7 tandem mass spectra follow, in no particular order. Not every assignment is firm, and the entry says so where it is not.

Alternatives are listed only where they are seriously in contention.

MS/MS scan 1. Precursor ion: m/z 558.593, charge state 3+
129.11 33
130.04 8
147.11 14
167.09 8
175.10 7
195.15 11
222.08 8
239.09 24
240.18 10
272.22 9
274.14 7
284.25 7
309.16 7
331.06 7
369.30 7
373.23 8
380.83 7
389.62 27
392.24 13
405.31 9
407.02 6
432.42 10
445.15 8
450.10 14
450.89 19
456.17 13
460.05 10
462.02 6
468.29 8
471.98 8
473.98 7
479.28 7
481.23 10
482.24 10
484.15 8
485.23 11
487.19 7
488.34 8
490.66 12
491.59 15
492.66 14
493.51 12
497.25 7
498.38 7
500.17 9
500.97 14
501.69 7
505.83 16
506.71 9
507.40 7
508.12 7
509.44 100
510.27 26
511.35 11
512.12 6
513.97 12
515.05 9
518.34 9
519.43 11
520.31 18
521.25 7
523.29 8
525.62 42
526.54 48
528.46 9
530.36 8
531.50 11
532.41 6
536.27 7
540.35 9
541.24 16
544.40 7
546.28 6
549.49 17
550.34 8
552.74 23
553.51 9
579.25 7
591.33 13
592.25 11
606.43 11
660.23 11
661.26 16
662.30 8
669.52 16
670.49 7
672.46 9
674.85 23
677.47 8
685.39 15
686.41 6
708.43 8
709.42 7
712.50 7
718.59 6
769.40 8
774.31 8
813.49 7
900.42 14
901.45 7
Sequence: THSS[Phospho]PALSQGHVTGSK (80%) / THS[Phospho]SPALSQGHVTGSK (15%)
Positional isomers that this scan does not fully resolve.
Organism: Homo sapiens
Interpreted peaks (top candidate):
ion	m/z
parent-H3PO4+++	525.62
y1-H2O+	129.11
b2+	239.09
y13++	674.85
parent-H2O+++	552.74
y9++	450.89
y14-H3PO4++	669.52
b6+	661.26
y7+	685.39
y9+	900.42
y1+	147.11
y12++	591.33
y4+	392.24
b6+ iso1	662.30
b7+	774.31
y8+	813.49
y3-NH3+	274.14
y9+ iso1	901.45
y10++	507.40
y7+ iso1	686.41

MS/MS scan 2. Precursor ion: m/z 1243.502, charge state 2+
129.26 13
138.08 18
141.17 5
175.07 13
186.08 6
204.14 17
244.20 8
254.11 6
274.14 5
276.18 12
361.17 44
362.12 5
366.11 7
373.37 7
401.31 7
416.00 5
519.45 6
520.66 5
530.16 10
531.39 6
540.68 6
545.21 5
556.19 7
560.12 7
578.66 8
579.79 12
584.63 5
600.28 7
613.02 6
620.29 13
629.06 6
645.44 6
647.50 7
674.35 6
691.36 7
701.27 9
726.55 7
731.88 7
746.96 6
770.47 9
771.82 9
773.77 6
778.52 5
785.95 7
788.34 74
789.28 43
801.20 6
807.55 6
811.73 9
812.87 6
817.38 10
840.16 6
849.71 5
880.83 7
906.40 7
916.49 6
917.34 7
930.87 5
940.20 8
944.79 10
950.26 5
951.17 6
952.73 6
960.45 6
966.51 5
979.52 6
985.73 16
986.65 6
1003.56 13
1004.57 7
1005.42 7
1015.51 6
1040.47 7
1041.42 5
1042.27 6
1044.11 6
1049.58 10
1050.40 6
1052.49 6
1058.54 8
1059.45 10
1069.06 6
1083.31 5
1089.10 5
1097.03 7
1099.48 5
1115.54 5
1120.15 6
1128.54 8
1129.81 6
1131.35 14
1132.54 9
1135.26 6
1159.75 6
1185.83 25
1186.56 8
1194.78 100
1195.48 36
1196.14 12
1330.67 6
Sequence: AAEEQGDDQDS[Phospho]EKSKPAGSDGER (95%) / AAEEQGDDQDSEKS[Phospho]KPAGSDGER (5%)
Positional isomers that this scan does not fully resolve.
Formula: C93H149N30O48P
Organism: Homo sapiens
Interpreted peaks (top candidate):
ion	m/z
parent-H3PO4++	1194.78
y8+	788.34
y3+	361.17
y8+ iso1	789.28
y11+	1131.35
y6+	620.29
y10+	1003.56
y1+	175.07
b10+	1059.45
y14++	771.82
y11+ iso1	1132.54
y8-H2O+	770.47
b7+	701.27
a3+	244.20
b11-H3PO4+	1128.54
y7+	691.36
b4+	401.31
y10+ iso1	1004.57
b3-H2O+	254.11
b10-NH3+	1042.27
y7-NH3+	674.35
y5-H2O+	545.21
y3+ iso1	362.12

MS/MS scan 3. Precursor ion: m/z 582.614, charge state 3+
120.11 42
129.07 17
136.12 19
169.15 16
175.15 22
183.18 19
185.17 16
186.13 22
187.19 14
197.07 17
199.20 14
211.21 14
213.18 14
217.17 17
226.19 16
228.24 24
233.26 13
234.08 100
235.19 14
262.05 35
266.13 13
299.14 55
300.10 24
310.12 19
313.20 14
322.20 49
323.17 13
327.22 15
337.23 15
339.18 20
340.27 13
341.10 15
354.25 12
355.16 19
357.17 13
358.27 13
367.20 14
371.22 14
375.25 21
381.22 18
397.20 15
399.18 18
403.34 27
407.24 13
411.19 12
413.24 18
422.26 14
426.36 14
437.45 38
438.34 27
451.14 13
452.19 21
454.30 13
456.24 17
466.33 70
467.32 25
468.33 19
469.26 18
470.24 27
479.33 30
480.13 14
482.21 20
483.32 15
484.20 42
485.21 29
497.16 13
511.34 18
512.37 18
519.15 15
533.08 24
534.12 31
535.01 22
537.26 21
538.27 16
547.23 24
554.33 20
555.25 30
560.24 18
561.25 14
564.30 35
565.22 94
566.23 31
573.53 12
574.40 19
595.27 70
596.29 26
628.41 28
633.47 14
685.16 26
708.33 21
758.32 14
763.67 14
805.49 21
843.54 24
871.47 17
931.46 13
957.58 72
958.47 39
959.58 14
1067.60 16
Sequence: NFLNALTS[Phospho]PIEYQR (85%) / NFLNALT[Phospho]SPIEYQR (15%)
Positional isomers that this scan does not fully resolve.
Formula: C75H117N20O26P
Organism: Homo sapiens
Interpreted peaks (top candidate):
ion	m/z
a2+	234.08
y4+	595.27
y3+	466.33
imm. F	120.11
b2+	262.05
y4+ iso1	596.29
y3+ iso1	467.32
y1+	175.15
b3+	375.25
y6+	805.49
y8++	537.26
y5+	708.33
imm. Y	136.12
b5+	560.24
b8-H3PO4++	422.26
b3-H2O+	357.17

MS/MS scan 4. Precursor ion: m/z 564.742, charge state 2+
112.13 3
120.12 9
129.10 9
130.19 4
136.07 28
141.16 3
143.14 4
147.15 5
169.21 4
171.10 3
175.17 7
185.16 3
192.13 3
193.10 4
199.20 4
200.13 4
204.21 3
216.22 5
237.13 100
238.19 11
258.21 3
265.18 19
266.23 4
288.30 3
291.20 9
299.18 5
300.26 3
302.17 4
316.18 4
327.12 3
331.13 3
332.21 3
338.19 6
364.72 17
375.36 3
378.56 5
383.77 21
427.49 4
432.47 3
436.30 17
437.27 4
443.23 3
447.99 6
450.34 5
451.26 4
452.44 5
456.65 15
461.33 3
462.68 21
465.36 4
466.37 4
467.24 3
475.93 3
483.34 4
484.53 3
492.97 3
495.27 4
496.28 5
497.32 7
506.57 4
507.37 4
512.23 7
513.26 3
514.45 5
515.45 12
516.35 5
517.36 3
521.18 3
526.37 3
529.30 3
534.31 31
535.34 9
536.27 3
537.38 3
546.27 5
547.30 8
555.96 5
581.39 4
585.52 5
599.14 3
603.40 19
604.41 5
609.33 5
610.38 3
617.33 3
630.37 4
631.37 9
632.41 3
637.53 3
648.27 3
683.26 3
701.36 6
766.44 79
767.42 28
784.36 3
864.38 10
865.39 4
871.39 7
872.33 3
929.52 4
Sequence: TYYS[Phospho]PVYR (99%)
Formula: C50H70N11O17P
Organism: Homo sapiens
Interpreted peaks:
ion	m/z
a2+	237.13
y6-H3PO4+	766.44
y4+	534.31
y6-H3PO4+ iso1	767.42
imm. Y	136.07
y6-H3PO4++	383.77
y5-H3PO4+	603.40
b2+	265.18
y6+	864.38
y4+ iso1	535.34
b4-H3PO4+	497.32
y1+	175.17
y2+	338.19
y5+	701.36
y5-H3PO4+ iso1	604.41
y7-H3PO4+	929.52
y6+ iso1	865.39

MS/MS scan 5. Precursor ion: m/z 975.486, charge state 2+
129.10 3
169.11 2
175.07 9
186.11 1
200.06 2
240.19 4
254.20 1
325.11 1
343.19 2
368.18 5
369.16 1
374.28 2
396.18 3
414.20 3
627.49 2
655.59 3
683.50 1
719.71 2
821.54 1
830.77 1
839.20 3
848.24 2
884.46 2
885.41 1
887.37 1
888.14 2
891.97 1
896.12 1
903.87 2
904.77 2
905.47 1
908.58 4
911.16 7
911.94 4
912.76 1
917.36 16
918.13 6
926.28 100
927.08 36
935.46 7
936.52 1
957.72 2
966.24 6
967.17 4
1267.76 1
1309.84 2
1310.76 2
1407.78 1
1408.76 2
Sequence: not identified

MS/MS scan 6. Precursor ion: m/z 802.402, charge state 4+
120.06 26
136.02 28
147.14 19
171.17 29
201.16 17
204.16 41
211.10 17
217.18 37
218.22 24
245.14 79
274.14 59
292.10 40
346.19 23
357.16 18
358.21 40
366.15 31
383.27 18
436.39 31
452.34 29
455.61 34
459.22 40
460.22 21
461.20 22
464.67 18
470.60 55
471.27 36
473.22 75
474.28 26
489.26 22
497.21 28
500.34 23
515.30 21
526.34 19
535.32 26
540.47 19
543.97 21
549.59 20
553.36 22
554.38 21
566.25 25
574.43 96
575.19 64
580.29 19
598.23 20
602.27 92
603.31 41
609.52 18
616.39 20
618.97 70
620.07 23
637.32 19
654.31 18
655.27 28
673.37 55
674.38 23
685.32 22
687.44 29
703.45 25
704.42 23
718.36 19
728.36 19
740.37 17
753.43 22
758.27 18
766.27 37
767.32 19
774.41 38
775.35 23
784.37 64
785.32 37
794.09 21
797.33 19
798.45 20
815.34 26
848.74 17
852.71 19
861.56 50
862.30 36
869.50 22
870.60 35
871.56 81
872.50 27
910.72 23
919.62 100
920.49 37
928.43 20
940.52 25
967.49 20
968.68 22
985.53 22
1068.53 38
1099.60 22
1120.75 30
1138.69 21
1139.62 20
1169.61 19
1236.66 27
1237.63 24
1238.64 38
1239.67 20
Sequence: VAPLATTEDSLASIPFIDEPTS[Phospho]PSIDLQAK (95%)
Formula: C139H225N32O52P
Organism: Homo sapiens
Interpreted peaks:
ion	m/z
y16++	919.62
y5+	574.43
y8+	871.56
y11++	618.97
y4+	459.22
b13-H2O+	1238.64
y7+	774.41
y8++	436.39
b2+	171.17
y6+	687.44
b5+	452.34
y8+ iso1	872.50
y11+	1236.66
b6-H2O+	535.32
imm. F	120.06
y9-H3PO4+	940.52
y11+ iso1	1237.63
y3+	346.19
y7+ iso1	775.35
b10+	985.53
b6+	553.36
y11-H3PO4+	1138.69
b13-H2O+ iso1	1239.67
y1+	147.14
b12+	1169.61
b7+	654.31
y2-NH3+	201.16

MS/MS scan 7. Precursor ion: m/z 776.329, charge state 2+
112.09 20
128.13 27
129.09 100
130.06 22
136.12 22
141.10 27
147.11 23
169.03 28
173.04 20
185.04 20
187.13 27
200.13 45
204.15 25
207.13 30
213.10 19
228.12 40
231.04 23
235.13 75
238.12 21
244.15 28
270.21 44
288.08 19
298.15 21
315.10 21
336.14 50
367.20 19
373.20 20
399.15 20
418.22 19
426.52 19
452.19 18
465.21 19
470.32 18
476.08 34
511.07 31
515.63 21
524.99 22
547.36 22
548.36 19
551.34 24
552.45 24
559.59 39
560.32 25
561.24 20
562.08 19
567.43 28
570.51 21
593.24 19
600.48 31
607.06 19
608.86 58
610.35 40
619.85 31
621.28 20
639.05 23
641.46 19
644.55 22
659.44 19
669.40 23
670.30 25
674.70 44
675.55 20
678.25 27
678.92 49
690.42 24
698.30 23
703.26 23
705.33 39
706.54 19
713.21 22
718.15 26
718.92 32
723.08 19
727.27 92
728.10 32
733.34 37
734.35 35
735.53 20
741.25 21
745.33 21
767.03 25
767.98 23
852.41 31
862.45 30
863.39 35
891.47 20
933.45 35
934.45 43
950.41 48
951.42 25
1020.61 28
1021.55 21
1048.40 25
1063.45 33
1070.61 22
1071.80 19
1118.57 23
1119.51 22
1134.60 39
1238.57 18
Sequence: YATPAPSAKS[Phospho]S[Phospho]PSK (25%) / YATPAPSAKS[Phospho]SPS[Phospho]K (20%) / YATPAPSAKSS[Phospho]PS[Phospho]K (20%) / YATPAPS[Phospho]AKS[Phospho]SPSK (15%)
Positional isomers that this scan does not fully resolve.
Interpreted peaks (top candidate):
ion	m/z
y1-H2O+	129.09
parent-H3PO4++	727.27
b2+	235.13
y11++	608.86
b3+	336.14
y9-H3PO4+	950.41
a2+	207.13
y9+	1048.40
b7-H2O+	670.30
y1+	147.11
y11-H3PO4+	1118.57
y9++	524.99
y12++	659.44

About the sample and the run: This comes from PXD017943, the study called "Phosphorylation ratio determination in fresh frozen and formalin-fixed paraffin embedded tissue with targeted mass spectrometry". The sample is from Homo sapiens. The peptides were measured on Orbitrap Fusion Lumos. Fragments were measured at unit resolution, so match them within 0.5 m/z.